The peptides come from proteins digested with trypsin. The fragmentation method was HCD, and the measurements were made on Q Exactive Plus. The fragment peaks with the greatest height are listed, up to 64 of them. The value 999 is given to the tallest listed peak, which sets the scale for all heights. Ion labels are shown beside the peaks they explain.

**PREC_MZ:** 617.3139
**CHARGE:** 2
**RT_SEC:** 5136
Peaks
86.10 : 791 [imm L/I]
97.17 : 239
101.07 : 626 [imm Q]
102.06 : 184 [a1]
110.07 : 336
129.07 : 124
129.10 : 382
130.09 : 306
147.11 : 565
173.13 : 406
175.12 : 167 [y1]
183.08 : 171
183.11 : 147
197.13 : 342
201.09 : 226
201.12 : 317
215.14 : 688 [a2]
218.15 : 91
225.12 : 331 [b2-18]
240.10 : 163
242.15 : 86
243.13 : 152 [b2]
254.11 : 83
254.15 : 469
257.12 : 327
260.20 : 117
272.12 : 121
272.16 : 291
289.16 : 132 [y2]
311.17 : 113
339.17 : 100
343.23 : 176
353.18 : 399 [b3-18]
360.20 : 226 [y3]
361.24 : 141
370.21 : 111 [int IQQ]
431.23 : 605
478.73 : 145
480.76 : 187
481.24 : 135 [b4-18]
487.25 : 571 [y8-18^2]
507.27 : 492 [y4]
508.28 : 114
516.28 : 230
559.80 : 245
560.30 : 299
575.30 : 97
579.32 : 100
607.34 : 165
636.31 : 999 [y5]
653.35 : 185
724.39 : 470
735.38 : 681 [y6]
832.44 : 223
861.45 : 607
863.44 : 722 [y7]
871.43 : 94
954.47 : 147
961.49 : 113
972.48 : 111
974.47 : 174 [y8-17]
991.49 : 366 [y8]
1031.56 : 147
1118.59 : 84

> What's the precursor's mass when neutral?
(m/z − 1.00728) × 2 = 1232.613 Da.

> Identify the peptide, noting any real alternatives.
EIQQVEFANR, probability 0.99
Apparently also in the isolation window: LSAVHAYETLK, charge 2, m/z 616.34; its peaks: y1 147.11, b2 201.12, y2 260.20, b3 272.16, y3 361.24, b6 579.32, y5 653.35, y6 724.39, y7 861.45, b8 871.43, b9 972.48, y9 1031.56, y10 1118.59